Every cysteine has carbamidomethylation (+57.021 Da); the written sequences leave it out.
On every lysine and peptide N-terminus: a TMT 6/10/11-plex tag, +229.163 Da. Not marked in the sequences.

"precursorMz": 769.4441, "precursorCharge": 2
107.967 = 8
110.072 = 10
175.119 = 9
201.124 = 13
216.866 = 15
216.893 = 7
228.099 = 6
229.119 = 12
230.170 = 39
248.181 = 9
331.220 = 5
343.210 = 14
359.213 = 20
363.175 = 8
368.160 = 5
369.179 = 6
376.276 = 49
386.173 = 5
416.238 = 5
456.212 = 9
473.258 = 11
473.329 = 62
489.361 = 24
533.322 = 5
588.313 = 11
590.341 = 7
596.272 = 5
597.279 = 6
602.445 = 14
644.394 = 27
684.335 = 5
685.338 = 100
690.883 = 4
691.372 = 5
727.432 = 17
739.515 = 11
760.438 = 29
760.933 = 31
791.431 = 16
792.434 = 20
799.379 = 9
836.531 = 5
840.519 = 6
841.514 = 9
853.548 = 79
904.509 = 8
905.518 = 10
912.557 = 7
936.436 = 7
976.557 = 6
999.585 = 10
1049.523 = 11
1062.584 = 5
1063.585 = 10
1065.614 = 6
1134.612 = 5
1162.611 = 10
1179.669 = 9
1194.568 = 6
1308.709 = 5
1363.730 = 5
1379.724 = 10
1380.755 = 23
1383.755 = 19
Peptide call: EGGPN(+0.98)NHLLK (0.99)
Modifications: deamidation on N5; Calculated monoisotopic mass: 1536.8666 Da; Mass error: +4.6 ppm; Bond coverage: 8 of 9; Organism: Rattus norvegicus; Neutral mass: 1536.874 Da; Residues whose order the peaks leave open: P4-N5
Fragment ions: 110.07 Imm-H, 230.17 tag ion, 331.22 a1, 359.21 b1, 376.28 y1, 416.24 b2, 473.26 b3, 489.36 y2, 533.32 y7++, 590.34 y9++, 602.45 y3, 685.34 b5, 739.52 y4, 760.44 prec-H2O++, 760.93 prec-NH3++, 799.38 b6, 836.53 y5-NH3, 853.55 y5, 936.44 b7, 1049.52 b8, 1065.61 y7, 1134.61 a9, 1162.61 b9, 1179.67 y9

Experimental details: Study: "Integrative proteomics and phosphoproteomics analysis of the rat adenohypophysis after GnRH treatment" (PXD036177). The origin of the sample is Rattus norvegicus. Sample conditions: material: adenohypophysis; multiplexed conditions: negative control and GnRH (gonadorelin) treated. The peptides come from proteins digested with trypsin. Peptides were fragmented with HCD and the spectra were recorded on Q Exactive HF.